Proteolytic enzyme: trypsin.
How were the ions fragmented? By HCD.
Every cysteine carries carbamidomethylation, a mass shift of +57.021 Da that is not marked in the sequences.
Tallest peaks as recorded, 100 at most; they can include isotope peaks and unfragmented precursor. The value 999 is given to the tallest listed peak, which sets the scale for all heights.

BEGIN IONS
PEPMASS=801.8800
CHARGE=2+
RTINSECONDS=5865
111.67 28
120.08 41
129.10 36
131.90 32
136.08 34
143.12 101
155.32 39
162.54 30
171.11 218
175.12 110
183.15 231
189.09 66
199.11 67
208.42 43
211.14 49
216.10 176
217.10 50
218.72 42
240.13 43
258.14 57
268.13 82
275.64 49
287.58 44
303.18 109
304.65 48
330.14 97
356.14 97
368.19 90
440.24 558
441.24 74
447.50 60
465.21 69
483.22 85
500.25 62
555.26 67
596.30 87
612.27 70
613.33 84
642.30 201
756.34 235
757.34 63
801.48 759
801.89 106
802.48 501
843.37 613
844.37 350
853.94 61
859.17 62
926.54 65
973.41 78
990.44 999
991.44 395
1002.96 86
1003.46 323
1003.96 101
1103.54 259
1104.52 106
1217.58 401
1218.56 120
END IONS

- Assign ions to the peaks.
  175.12 (y(1) +R); 303.18 (y(2) +Q); 440.24 (y(3) +H); 555.26 (y(4) +D); 642.30 (y(5) +S); 756.34 (y(6) +N); 843.37 (y(7) +S); 990.44 (y(8) +F); 1103.54 (y(9) +L); 1217.58 (y(10) +N); 171.11 (b(2) +GL); 258.14 (b(3) +S); 500.25 (b(5) +QN); 613.33 (b(6) +L); 973.41 (y(8)-NH3); 240.13 (b(3)-H2O); 368.19 (b(4)-H2O); 483.22 (b(5)-NH3); 596.30 (b(6)-NH3); 143.12 (a(2)); 801.89 (precursor²⁺); 216.10 (internal SQ); 330.14 (internal SQN); 120.08 (immonium F); 217.10 (internal SQ M+1); 441.24 (y(3) M+1); 757.34 (y(6) M+1); 844.37 (y(7) M+1); 991.44 (y(8) M+1)

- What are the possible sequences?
  1) GLSQNLFSNSDHQR (90%)

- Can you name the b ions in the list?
  b2, b3, b5 and b6.

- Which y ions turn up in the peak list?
  y1, y2, y3, y4, y5, y6, y7, y8, y9 and y10.